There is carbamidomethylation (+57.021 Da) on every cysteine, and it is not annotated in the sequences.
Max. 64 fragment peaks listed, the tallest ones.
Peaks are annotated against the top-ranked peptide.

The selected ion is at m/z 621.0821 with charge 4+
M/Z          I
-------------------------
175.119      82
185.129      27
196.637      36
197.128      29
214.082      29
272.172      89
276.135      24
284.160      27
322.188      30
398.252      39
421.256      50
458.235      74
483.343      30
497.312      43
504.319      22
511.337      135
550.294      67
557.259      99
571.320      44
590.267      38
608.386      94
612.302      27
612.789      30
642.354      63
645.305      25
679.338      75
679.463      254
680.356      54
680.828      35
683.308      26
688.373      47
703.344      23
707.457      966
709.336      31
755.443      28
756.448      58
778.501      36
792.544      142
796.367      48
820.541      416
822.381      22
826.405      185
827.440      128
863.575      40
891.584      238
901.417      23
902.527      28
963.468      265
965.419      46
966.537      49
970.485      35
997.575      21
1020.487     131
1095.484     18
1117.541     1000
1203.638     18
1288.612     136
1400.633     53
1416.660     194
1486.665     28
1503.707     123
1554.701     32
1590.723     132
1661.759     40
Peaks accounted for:
175.119,y1 +R
322.188,y2 +F
421.256,y3 +V
550.294,y4 +E
679.338,y5 +E
826.405,y6 +F
963.468,y7 +H
1020.487,y8 +G
1117.541,y9 +P
1288.612,y11 +GN
1416.660,y13 +GA
1503.707,y14 +S
1590.723,y15 +S
1661.759,y16 +A
398.252,b4
511.337,b5 +I
608.386,b6 +P
707.457,b7 +V
820.541,b8 +I
891.584,b9 +A
1486.665,y14-17
822.381,y16-18^2+
483.343,a5
679.463,a7
792.544,a8
185.129,int IA
197.128,int PV
Candidate: AAVRIPVIASSGAGNPGHFEEVFR (prob. 99%)
Monoisotopic mass: 2480.2924 Da
Mass error: +2.8 ppm
Explained intensity: 76%
Backbone bonds with an ion: 18 of 23
Stretches of unproven order: A1-R4, G12-A13, G14-N15
Likely interfering peptide: LSTIALALGPER, charge 2, m/z 620.87; its peaks: y4 458.235, y5 571.320, y6 642.354, y7 755.443

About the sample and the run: The sample was prepared from Sordaria macrospora. Recorded for this sample: strain: R19027 (wild type); genotype: wild type; genome: PRJNA391581; material: mycelium; time: 7 days; medium: BMM liquid medium; method: trypsin digestion, pH 8. Peptides were produced with trypsin as the protease.